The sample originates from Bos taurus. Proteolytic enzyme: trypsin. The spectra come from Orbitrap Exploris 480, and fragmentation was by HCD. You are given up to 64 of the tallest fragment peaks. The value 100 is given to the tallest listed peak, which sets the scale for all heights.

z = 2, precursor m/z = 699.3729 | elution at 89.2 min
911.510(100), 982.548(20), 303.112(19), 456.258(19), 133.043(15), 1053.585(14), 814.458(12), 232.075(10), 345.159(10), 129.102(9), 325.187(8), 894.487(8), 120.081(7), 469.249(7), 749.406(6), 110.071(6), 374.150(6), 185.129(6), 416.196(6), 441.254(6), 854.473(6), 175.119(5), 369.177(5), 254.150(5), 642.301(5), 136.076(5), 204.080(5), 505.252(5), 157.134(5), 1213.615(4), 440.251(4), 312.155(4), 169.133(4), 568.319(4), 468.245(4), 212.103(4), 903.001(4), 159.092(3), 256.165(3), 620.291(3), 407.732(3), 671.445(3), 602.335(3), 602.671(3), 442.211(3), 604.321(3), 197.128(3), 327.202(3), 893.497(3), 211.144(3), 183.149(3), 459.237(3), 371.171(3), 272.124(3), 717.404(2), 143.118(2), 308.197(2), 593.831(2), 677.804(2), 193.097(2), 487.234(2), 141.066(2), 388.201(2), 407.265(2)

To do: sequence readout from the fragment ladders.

At charge 2+, a precursor m/z of 699.3729 gives a neutral mass of 1396.731 Da.

y series read C-terminus first; origin at water plus a proton (19.018):
y1 175.119: +156.101 = R
y(n) 505.252: +330.133 = an unassigned stretch
y(n) 604.321: +99.069 = V
y(n) 717.404: +113.083 = L/I
y(n) 814.458: +97.054 = P
y(n) 911.510: +97.052 = P
y(n) 982.548: +71.038 = A
y(n) 1053.585: +71.037 = A
y(n) 1213.615: +160.030 = C(+57.02)
What remains between the final y ion and the whole peptide (MH+)? 184.12 = a mass that would fit A + L/I

b ladder as read from the N-terminus, with a proton (1.007) as the base:
b2 185.129: +184.122 = a mass that would fit A + L/I
b3 345.159: +160.030 = C(+57.02)
b4 416.196: +71.037 = A
b5 487.234: +71.038 = A
b(n) 893.497: +406.263 = an unassigned stretch

Partial sequence: [gap 184.122]C[Carbamidomethyl]AAPPLV[gap 330.133]R. I and L are not distinguished.

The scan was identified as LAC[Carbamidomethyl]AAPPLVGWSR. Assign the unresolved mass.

184.122: LA, 184.121 by calculation
330.133: GWS, 330.133 by calculation
Calculated mass 1396.729 Da; observed 1396.731 Da.

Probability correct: 99%
Ions assigned: 133.04 = Imm-C(cam); 157.13 = a2; 159.09 = Imm-W; 175.12 = y1; 183.15 = int. PL-CO; 185.13 = b2; 204.08 = int. AC[Carbamidomethyl]-CO; 211.14 = int. PL; 232.08 = int. AC[Carbamidomethyl]; 303.11 = int. AC[Carbamidomethyl]A; 308.20 = int. PPL; 345.16 = b3; 374.15 = int. AC[Carbamidomethyl]AA; 388.20 = a4; 407.27 = int. PPLV; 407.73 = y7²⁺; 416.20 = b4; 456.26 = y8²⁺; 459.24 = a5; 487.23 = b5; 505.25 = y4; 604.32 = y5; 717.40 = y6; 814.46 = y7; 893.50 = b9; 894.49 = y8-NH3; 911.51 = y8; 982.55 = y9; 1053.59 = y10; 1213.62 = y11